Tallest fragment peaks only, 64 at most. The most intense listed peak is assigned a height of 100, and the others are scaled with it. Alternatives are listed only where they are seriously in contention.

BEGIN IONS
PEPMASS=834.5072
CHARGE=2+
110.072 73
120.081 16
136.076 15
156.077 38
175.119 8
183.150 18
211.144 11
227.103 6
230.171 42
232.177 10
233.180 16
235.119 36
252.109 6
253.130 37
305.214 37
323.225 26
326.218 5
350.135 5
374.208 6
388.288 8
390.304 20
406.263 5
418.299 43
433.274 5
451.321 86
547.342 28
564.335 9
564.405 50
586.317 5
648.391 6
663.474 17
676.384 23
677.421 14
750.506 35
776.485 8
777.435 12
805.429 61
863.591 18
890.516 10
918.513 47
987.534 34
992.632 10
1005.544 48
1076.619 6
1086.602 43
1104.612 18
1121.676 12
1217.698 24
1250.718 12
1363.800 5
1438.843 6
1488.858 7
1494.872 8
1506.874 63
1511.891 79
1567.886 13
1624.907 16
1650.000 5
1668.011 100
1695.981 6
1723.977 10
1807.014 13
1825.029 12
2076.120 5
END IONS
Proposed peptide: (tmtpro)-LEEELSVLK(tmtpro), probability 99%
Mods: a TMTpro tag on the N-terminus and a TMTpro tag on K9 | Formula: C63[13C]14H132N12[15N]4O23 | Theoretical neutral mass: 1667.0002 Da | Mass error: -0.2 ppm | Share of listed intensity explained: 54% | Bonds covered: 8 of 8 | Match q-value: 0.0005 | Protein's organism: Homo sapiens | Measured neutral mass: 1667.000 Da | Order not shown by the fragments: none
Peak annotations:
* 305.214 = intact tag
* 390.304 = a_1
* 418.299 = b_1
* 451.321 = y_1
* 547.342 = b_2
* 564.405 = y_2
* 648.391 = a_3
* 663.474 = y_3
* 676.384 = b_3
* 750.506 = y_4
* 777.435 = a_4
* 805.429 = b_4
* 863.591 = y_5
* 890.516 = a_5
* 918.513 = b_5
* 987.534 = b_6-18
* 992.632 = y_6
* 1005.544 = b_6
* 1076.619 = a_7
* 1086.602 = b_7-18
* 1104.612 = b_7
* 1121.676 = y_7
* 1217.698 = b_8
* 1250.718 = y_8
* 1668.011 = prec

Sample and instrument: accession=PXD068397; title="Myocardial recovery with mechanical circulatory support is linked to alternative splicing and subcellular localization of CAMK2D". Source species: Homo sapiens. Cleaved with trypsin. Mass spectrometer: Q Exactive HF-X. Fragments with a clear isotope pattern were recalculated as singly charged ions.